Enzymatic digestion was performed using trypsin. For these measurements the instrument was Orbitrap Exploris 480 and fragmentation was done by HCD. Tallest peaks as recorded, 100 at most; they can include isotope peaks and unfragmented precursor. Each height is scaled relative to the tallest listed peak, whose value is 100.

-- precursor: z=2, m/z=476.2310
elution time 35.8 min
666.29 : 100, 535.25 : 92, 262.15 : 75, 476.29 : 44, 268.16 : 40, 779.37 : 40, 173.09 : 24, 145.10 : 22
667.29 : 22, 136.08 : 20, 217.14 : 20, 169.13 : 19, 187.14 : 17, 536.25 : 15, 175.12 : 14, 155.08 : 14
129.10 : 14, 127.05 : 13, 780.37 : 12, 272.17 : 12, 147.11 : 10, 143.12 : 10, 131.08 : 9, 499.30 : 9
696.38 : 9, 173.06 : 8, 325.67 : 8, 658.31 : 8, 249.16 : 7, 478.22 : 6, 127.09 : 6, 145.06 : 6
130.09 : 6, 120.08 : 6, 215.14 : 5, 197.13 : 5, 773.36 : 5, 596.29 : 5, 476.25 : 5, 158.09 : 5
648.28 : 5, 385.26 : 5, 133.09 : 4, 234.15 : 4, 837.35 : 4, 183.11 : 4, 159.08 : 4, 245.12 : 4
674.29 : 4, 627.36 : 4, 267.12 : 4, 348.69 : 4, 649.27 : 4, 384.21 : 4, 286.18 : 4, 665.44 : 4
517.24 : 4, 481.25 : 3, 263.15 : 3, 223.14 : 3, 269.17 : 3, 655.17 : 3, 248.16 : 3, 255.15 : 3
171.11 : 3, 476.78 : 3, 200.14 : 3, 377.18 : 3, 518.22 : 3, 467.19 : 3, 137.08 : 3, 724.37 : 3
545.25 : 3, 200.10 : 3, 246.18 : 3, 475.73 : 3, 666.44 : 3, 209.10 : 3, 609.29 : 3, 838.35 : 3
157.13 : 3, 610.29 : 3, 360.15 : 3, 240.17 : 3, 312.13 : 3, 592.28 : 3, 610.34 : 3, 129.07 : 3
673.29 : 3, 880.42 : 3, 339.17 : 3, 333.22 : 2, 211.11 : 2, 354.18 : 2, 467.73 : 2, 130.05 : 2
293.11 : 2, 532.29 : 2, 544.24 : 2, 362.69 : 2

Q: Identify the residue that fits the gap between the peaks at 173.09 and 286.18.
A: A gap of 113.09 fits leucine or isoleucine (L/I), residue mass 113.08.

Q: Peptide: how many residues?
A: It contains 9 residues.

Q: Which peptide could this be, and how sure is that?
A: {"ATLMGTDSR": "confident, 99%"}

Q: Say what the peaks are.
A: 175.12 y1, 262.15 y2, 377.18 y3, 478.22 y4, 535.25 y5, 666.29 y6, 779.37 y7, 880.42 y8, 173.09 b2, 286.18 b3, 158.09 y1-NH3, 245.12 y2-NH3, 360.15 y3-NH3, 517.24 y5-H2O, 518.22 y5-NH3, 648.28 y6-H2O, 155.08 b2-H2O, 268.16 b3-H2O, 145.10 a2, 131.08 int. GT-CO, 159.08 int. GT, 187.14 int. TL-CO, 197.13 int. TL-H2O, 215.14 int. TL, 263.15 y2 isotope, 269.17 b3-H2O isotope, 536.25 y5 isotope, 667.29 y6 isotope, 780.37 y7 isotope

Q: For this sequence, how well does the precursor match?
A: Since the calculated m/z is 476.2318, the error works out to -1.8 ppm.

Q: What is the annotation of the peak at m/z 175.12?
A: m/z 175.12 represents y1, namely the last residue (R), charge 1+.

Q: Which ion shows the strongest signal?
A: That peak, m/z 666.29, is y6: the last 6 residues (MGTDSR), charge 1+.

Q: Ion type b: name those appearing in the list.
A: b2 and b3.